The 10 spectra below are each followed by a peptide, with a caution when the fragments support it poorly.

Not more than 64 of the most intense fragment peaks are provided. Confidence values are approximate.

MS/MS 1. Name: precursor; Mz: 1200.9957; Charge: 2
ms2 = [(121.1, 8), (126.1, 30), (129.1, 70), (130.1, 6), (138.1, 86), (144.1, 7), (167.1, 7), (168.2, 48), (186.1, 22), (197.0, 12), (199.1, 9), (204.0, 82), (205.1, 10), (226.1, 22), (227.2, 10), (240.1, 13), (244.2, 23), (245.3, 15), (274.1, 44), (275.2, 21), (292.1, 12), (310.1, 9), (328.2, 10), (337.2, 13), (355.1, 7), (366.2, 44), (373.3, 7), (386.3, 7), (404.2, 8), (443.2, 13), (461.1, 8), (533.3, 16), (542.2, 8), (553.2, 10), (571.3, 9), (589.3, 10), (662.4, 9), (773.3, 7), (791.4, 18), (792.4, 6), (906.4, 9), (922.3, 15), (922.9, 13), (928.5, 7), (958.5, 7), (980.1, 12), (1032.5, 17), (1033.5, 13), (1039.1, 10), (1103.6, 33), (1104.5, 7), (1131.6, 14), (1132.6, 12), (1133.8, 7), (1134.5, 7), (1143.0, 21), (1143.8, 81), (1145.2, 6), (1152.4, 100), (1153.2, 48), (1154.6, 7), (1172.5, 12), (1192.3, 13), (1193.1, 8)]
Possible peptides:
- ESEDKPEIEDVGS[+79.9663]DEEEEKK, 99%
Fragment annotation: 1152.4 -> parent-H3PO4++ | 129.1 -> y1-H2O | 791.4 -> y6 | 1032.5 -> y9-H3PO4 | 533.3 -> y4 | 1131.6 -> y10-H3PO4 | 1192.3 -> parent-H2O++ | 443.2 -> b4-H2O | 1033.5 -> y9-H3PO4 iso1 | 1172.5 -> b10 | 1132.6 -> y10-H3PO4 iso1 | 328.2 -> b3-H2O | 589.3 -> b5 | 571.3 -> b5-H2O | 199.1 -> b2-H2O | 662.4 -> y5 | 906.4 -> y7 | 404.2 -> y3 | 461.1 -> b4 | 773.3 -> y6-H2O | 1154.6 -> b10-H2O | 928.5 -> b8 | 386.3 -> y3-H2O | 792.4 -> y6 iso1

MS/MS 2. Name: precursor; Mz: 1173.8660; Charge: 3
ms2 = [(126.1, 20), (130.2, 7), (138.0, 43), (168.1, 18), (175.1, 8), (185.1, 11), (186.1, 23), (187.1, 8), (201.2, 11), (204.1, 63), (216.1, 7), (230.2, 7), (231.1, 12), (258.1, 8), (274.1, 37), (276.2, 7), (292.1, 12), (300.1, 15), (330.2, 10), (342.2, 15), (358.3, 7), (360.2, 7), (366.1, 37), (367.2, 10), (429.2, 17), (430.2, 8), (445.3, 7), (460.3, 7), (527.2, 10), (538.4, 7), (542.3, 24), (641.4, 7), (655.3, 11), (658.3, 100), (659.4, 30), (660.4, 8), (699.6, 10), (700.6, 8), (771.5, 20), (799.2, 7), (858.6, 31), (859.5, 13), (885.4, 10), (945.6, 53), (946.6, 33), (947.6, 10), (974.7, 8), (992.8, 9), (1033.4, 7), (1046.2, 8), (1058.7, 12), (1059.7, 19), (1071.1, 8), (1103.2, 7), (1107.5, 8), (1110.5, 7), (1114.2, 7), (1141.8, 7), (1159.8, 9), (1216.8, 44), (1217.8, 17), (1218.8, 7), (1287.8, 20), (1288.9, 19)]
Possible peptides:
- S[+79.9663]DDELLDDFFHDQSTATSQAGTLSSIPTALTR, 70%
- SDDELLDDFFHDQSTATS[+79.9663]QAGTLSSIPTALTR, 10%
- SDDELLDDFFHDQS[+79.9663]TATSQAGTLSSIPTALTR, 5%
- SDDELLDDFFHDQSTAT[+79.9663]SQAGTLSSIPTALTR, 5%
Fragment annotation (best match): 658.3 -> y6 | 945.6 -> y9 | 1216.8 -> y12 | 946.6 -> y9 iso1 | 858.6 -> y8 | 659.4 -> y6 iso1 | 542.3 -> b5-H3PO4 | 771.5 -> y7 | 1287.8 -> y13 | 1288.9 -> y13 iso1 | 429.2 -> b4-H3PO4 | 1217.8 -> y12 iso1 | 300.1 -> b3-H3PO4 | 859.5 -> y8 iso1 | 1058.7 -> y10 | 655.3 -> b6-H3PO4 | 185.1 -> b2-H3PO4 | 527.2 -> b4 | 885.4 -> b8-H3PO4 | 1159.8 -> y11 | 258.1 -> y2-H2O | 175.1 -> y1 | 460.3 -> y4 | 641.4 -> y6-NH3 | 276.2 -> y2

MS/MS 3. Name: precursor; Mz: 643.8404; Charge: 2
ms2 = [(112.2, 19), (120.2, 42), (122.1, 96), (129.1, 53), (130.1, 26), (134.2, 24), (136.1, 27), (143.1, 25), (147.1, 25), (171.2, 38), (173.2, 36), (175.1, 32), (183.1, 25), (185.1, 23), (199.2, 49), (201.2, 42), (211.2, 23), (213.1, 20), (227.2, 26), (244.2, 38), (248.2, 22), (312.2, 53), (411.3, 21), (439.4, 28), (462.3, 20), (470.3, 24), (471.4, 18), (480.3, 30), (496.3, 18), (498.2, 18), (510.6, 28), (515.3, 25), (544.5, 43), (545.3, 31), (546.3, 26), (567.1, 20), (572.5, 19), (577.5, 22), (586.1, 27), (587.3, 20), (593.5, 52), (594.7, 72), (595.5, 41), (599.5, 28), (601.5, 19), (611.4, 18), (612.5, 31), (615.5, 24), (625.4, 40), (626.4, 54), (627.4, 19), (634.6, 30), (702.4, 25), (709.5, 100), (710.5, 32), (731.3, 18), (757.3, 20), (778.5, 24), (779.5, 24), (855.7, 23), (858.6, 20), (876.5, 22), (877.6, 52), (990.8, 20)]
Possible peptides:
- TPLVS[+79.9663]PPGPLTK, 99%
Fragment annotation: 709.5 -> y7 | 594.7 -> parent-H3PO4++ | 129.1 -> y1-H2O | 312.2 -> b3 | 877.6 -> y9-H3PO4 | 593.5 -> y11++ | 199.2 -> b2 | 171.2 -> a2 | 710.5 -> y7 iso1 | 612.5 -> y6 | 634.6 -> parent-H2O++ | 480.3 -> b5-H3PO4 | 147.1 -> y1 | 515.3 -> y5 | 778.5 -> y8-H3PO4 | 577.5 -> b6-H3PO4 | 876.5 -> y8 | 248.2 -> y2 | 411.3 -> b4 | 990.8 -> y10-H3PO4 | 731.3 -> b8-H3PO4

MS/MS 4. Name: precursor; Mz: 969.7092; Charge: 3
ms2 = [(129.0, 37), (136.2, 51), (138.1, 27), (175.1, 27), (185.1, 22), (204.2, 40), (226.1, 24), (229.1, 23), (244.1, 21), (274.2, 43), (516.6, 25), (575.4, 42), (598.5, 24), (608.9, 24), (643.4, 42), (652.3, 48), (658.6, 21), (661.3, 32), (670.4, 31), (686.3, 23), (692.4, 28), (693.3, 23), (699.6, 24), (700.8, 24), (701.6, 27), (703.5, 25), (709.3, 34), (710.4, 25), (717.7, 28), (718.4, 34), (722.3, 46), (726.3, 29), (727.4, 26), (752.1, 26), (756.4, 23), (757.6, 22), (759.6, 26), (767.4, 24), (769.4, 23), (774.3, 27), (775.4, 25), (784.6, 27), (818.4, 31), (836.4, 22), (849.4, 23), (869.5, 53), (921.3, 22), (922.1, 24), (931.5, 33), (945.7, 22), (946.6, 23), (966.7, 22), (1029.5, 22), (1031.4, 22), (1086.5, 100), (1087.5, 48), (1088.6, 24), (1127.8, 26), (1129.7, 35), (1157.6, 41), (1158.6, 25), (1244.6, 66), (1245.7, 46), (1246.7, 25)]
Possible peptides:
- EC[+57.0215]DRS[+79.9663]HS[+79.9663]GSSSSLLSAGC[+57.0215]FFGDEVR, 15%
- EC[+57.0215]DRSHS[+79.9663]GSSS[+79.9663]SLLSAGC[+57.0215]FFGDEVR, 5%
- EC[+57.0215]DRSHS[+79.9663]GSSSS[+79.9663]LLSAGC[+57.0215]FFGDEVR, 5%
- EC[+57.0215]DRS[+79.9663]HSGSSS[+79.9663]SLLSAGC[+57.0215]FFGDEVR, 5%
- other, 70%
Fragment annotation (best match): 1086.5 -> y9 | 1244.6 -> y11 | 869.5 -> y7 | 1087.5 -> y9 iso1 | 1245.7 -> y11 iso1 | 722.3 -> y6 | 274.2 -> y2 | 575.4 -> y5 | 1157.6 -> y10 | 670.4 -> b12-H3PO4++ | 175.1 -> y1 | 1158.6 -> y10 iso1 | 516.6 -> b7++ | 767.4 -> b6-H3PO4 or b13-NH3++ | 1029.5 -> y8

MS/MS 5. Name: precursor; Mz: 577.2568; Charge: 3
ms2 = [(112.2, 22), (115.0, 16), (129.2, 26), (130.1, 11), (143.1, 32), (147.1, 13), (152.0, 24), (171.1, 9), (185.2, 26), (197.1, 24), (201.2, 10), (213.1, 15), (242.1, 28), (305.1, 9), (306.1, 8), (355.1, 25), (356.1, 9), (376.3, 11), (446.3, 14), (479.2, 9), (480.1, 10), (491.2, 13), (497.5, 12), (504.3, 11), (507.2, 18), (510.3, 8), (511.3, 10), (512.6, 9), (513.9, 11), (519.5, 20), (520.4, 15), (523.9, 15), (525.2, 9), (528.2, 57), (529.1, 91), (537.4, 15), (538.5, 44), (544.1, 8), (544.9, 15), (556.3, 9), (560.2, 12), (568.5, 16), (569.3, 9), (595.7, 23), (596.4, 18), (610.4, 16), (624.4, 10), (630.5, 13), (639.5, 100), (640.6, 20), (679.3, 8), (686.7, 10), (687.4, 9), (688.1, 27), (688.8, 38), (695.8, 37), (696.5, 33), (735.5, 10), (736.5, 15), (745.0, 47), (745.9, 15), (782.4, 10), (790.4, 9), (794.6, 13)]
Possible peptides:
- AAVLSDS[+79.9663]EDEEKASAK, 95%
Fragment annotation: 639.5 -> y12-H3PO4++ | 745.0 -> y13++ | 538.5 -> y10-H3PO4++ | 695.8 -> y13-H3PO4++ | 143.1 -> b2 | 242.1 -> b3 | 355.1 -> b4 | 115.0 -> a2 | 544.9 -> parent-H3PO4+++ | 794.6 -> y14++ | 147.1 -> y1 | 376.3 -> y4 | 504.3 -> y5 | 305.1 -> y3

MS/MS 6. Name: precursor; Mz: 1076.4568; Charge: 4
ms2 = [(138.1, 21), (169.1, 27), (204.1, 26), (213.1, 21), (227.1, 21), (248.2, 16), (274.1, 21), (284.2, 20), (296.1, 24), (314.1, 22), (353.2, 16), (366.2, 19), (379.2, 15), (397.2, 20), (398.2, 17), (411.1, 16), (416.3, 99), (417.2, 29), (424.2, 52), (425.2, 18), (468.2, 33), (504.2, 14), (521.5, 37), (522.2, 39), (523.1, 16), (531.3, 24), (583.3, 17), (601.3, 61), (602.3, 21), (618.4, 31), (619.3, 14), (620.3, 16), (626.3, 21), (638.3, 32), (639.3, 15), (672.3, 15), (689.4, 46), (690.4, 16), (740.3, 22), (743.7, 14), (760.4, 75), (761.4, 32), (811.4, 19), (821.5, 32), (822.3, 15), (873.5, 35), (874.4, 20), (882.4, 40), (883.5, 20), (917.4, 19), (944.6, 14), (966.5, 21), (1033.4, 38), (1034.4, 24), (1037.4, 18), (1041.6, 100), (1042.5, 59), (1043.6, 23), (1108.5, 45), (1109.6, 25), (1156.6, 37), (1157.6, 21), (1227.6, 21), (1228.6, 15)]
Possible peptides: no confident match

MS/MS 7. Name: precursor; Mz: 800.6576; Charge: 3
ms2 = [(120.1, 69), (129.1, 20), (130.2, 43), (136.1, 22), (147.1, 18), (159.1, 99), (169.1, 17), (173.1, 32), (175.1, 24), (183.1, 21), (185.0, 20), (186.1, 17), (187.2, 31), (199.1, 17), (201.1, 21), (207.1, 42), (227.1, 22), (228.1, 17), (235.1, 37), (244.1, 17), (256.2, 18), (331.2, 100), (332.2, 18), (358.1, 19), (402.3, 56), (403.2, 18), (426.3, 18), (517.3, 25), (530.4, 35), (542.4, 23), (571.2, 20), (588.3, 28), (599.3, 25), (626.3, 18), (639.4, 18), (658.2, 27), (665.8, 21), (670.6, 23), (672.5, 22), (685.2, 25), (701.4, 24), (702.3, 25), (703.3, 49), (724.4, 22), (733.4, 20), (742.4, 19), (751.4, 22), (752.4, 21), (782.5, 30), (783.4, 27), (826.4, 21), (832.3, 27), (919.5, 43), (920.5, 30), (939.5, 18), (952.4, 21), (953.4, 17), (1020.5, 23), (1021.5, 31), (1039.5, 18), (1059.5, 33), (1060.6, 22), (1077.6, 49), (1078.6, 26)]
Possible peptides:
- SFFTDGS[+79.9663]LDSWGTSEDADAPSK, 40%
- SFFT[+79.9663]DGSLDSWGTSEDADAPSK, 40%
- SFFTDGSLDS[+79.9663]WGTSEDADAPSK, 10%
Fragment annotation (best match): 331.2 -> y3 | 159.1 -> immonium W | 120.1 -> immonium F | 402.3 -> y4 | 1077.6 -> y11 | 703.3 -> y7 | 919.5 -> y9 | 207.1 -> a2 | 235.1 -> b2 | 530.4 -> y11-H2O++ | 920.5 -> y9 iso1 | 588.3 -> y6 | 832.3 -> y8 | 517.3 -> y5 | 1020.5 -> y10 | 724.4 -> b7-H3PO4 or y14-H2O++ | 952.4 -> b9-H3PO4 | 571.2 -> y6-NH3 | 129.1 -> y1-H2O | 733.4 -> y14++ | 1039.5 -> b10-H3PO4 | 147.1 -> y1 | 403.2 -> y4 iso1

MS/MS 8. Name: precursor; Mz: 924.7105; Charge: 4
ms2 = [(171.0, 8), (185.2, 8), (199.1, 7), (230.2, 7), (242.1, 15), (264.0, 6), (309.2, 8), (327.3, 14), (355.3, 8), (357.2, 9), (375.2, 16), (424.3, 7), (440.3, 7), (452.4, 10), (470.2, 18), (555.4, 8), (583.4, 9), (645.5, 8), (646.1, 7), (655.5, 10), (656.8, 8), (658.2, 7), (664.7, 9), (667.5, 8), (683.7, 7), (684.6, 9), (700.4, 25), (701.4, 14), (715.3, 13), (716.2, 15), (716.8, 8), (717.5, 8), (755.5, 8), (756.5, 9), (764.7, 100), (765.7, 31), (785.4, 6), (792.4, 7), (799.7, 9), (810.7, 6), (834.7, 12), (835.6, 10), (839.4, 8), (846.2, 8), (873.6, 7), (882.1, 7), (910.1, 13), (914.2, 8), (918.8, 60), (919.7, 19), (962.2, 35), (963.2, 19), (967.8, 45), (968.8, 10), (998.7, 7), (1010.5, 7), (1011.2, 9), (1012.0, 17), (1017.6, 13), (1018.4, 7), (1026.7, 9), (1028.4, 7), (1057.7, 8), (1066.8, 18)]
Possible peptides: unassigned

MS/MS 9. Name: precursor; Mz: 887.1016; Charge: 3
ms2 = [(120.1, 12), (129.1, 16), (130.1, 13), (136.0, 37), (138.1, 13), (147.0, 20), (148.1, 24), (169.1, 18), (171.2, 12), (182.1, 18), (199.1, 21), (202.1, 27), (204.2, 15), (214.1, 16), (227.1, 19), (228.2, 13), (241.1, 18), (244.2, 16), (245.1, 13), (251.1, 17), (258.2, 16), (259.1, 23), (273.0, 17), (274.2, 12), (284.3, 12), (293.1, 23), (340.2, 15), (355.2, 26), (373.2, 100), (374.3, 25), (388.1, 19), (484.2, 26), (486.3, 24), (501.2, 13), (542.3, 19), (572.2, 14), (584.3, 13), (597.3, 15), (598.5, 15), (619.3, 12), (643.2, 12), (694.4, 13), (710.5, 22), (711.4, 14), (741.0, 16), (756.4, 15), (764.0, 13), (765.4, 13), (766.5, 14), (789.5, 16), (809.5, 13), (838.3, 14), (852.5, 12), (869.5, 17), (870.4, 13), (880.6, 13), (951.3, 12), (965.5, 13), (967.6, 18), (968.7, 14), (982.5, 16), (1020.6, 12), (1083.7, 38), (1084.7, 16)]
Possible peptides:
- NSAPEQELLVQDAT[+79.9663]PVSNSLLPEK, 95%
Fragment annotation: 373.2 -> y3 | 1083.7 -> y10 | 202.1 -> b2 | 355.2 -> y3-H2O | 374.3 -> y3 iso1 | 486.3 -> y4 | 259.1 -> y2-NH3 | 147.0 -> y1 | 273.0 -> b3 | 869.5 -> b8 or y8-H2O | 741.0 -> y14-H3PO4++ | 1084.7 -> y10 iso1 | 129.1 -> y1-H2O | 982.5 -> b9 | 756.4 -> b7 | 965.5 -> b9-NH3

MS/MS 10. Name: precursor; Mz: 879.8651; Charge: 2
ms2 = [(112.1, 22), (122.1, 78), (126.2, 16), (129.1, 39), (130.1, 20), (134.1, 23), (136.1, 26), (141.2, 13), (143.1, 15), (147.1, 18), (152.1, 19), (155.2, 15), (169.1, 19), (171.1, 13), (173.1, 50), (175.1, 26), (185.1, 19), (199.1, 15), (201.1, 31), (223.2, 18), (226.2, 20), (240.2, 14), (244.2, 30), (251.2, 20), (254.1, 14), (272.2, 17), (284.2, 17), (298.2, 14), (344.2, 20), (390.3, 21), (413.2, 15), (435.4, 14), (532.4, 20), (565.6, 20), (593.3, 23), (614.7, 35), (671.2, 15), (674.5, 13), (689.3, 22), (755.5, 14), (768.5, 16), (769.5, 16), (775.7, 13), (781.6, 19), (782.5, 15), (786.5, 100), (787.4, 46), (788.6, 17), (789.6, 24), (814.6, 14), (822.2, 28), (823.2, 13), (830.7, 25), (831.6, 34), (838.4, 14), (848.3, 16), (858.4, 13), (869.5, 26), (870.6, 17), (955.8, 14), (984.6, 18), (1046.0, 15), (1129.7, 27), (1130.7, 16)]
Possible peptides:
- SLEDSPYT[+79.9663]PPSDSQR, 95%
Fragment annotation: 786.5 -> y7 | 173.1 -> a2 | 787.4 -> y7 iso1 | 614.7 -> y10++ | 201.1 -> b2 | 175.1 -> y1 | 869.5 -> y8-H3PO4 | 136.1 -> immonium Y | 689.3 -> y6 | 390.3 -> y3 | 532.4 -> b5 | 870.6 -> y8-H3PO4 iso1 | 768.5 -> y7-H2O | 435.4 -> y8-H3PO4++

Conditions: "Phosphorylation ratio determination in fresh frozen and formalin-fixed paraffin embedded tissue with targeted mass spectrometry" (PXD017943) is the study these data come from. The sample originates from Homo sapiens. Instrument: Orbitrap Fusion Lumos. Low-resolution MS/MS; allow 0.5 m/z on fragment masses.